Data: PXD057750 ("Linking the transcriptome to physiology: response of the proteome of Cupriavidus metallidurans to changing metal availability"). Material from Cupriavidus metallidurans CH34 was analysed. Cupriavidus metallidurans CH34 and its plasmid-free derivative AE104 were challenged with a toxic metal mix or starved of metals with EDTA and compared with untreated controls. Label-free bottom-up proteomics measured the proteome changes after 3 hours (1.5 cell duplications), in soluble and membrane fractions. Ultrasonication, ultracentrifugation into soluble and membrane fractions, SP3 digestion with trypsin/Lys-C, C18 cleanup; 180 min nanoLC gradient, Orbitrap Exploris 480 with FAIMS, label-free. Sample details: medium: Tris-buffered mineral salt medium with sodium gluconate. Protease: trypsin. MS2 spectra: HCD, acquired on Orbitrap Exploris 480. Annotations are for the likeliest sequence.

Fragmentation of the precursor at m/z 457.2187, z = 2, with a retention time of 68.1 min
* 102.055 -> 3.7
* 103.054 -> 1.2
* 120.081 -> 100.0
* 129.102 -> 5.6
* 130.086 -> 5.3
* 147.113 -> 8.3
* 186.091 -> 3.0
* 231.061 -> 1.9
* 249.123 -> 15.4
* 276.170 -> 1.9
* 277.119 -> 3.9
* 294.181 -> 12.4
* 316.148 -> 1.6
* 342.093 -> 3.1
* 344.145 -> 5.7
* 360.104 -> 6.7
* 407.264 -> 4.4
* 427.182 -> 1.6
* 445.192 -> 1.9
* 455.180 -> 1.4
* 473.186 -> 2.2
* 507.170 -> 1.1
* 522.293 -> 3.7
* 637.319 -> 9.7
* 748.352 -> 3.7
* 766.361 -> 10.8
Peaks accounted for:
- y1 +K, 147.11
- y2 +F, 294.18
- y3 +L, 407.26
- y4 +D, 522.29
- y5 +D, 637.32
- y6 +E, 766.36
- b2 +FE, 277.12
- b4 +DD, 507.17
- y1-18, 129.10
- y1-17, 130.09
- y2-18, 276.17
- y6-18, 748.35
- a2, 249.12
- int(DD), 231.06
- int(EDD-18), 342.09
- int(DDL), 344.15
- int(EDD), 360.10
- int(EDDL), 473.19
- imm(E), 102.06
- imm(F), 120.08
Proposed sequence: FEDDLFK
Confidence: 0.99
Monoisotopic mass: 912.4229 Da | Species: Cupriavidus metallidurans